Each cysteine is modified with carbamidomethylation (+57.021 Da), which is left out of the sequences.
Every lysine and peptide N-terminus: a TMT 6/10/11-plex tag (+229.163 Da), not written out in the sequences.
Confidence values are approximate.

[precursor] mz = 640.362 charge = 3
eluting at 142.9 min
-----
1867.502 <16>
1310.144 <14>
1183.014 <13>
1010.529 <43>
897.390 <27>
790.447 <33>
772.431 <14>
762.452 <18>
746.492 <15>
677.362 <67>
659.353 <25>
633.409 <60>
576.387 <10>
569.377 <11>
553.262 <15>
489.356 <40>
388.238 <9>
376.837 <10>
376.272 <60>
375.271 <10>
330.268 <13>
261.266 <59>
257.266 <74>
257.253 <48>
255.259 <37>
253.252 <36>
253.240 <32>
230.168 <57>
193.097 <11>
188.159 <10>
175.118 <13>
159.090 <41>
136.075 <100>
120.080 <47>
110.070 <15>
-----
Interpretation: SATTSIYGYIGSIK
Probability correct: 99%
Competing matches: none close
Modified residues: only the fixed ones; Molecular formula: C82[13C]8H145N17[15N]2O26; Monoisotopic mass: 1918.0817 Da; Intensity explained: 50%; Cleavages seen: 9 of 13; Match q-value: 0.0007; From protein: Niemann-Pick C2 protein (MGAL_10B012669, A0A8B6FDC2); Observed mass: 1918.064 Da
Ion assignments:
mz,ion
376.272,y1
489.356,y2
576.387,y3
633.409,y4
746.492,y5
388.238,b2
677.362,b5
790.447,b6
1010.529,b8
659.353,b5-H2O
772.431,b6-H2O
762.452,a6
136.075,Y immonium
230.168,cleaved tag

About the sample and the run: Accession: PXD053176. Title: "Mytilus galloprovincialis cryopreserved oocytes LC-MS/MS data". The sample was taken from Mytilus galloprovincialis. The sample: material: oocytes; multiplexed conditions: seawater control, DMSO 1.5 M, ethylene glycol 1.5 M, each cryoprotectant with flash freezing or monitored slow freezing; fraction: 7. Digestion of the proteins employed trypsin. The instrument in this experiment was LTQ Orbitrap Elite.